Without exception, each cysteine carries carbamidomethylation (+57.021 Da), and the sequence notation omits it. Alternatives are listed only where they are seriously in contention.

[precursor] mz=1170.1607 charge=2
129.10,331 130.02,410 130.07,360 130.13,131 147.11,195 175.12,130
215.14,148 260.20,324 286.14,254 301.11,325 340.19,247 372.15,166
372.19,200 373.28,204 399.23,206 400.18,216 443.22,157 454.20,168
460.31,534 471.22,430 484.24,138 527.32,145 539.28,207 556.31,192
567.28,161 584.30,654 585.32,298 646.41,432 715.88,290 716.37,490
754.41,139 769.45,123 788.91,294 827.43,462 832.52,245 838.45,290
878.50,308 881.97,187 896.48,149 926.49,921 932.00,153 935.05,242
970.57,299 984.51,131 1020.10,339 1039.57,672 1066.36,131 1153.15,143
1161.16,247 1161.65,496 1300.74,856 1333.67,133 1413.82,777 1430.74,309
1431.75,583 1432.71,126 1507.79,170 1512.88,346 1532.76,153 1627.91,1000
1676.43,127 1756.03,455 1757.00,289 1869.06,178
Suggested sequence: GQDVALKDVIEPLESVSVSIIK
P(correct): 98%
PTMs: none; Theoretical neutral mass: 2338.2995 Da; Error: +3.1 ppm; Bond coverage: 14 of 21; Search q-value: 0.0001; Protein: PsbP C-terminal domain-containing protein (AXG93_698s1060, A0A176VFK9); Organism: Marchantia polymorpha; Observed mass: 2338.307 Da; Residues whose order the peaks leave open: G1-D3, E11-E14, S15-V16, S17-V18
Assigned peaks: 129.10 (y1-H2O); 147.11 (y1); 260.20 (y2); 286.14 (int(DVA)); 301.11 (b3); 340.19 (int(IEP)); 373.28 (y3); 399.23 (int(DVAL)); 400.18 (b4); 443.22 (a5); 454.20 (b5-NH3); 460.31 (y4); 471.22 (b5); 556.31 (a6); 567.28 (b6-NH3); 584.30 (b6); 646.41 (y6); 754.41 (b14²⁺); 788.91 (b15-H2O²⁺); 827.43 (b8); 832.52 (y8); 838.45 (b16-H2O²⁺); 878.50 (y16²⁺); 881.97 (b17-H2O²⁺); 926.49 (b9); 932.00 (b18-NH3²⁺); 935.05 (y17²⁺); 970.57 (y18²⁺); 1020.10 (y19²⁺); 1039.57 (b10); 1161.16 (parent-H2O²⁺); 1161.65 (parent-NH3²⁺); 1300.74 (y12); 1413.82 (y13); 1507.79 (b14); 1512.88 (y14); 1627.91 (y15); 1756.03 (y16); 1869.06 (y17)

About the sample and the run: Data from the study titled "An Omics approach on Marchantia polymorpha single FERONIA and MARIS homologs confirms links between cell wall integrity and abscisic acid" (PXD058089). Source organism: Marchantia polymorpha. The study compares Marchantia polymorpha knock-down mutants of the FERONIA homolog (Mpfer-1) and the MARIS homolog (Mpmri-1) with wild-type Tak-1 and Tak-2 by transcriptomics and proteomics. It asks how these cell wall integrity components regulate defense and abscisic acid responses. Experimental condition: run type: fraction series; material: thallus with rhizoids; pooled conditions: Tak-1, Tak-2, Mpfer-1, Mpmri-1; extract: strong cation exchange fractionation; fraction: SCX fraction 7. The protein sample was treated with trypsin for digestion. Note that the data were acquired on Q Exactive Plus with HCD fragmentation.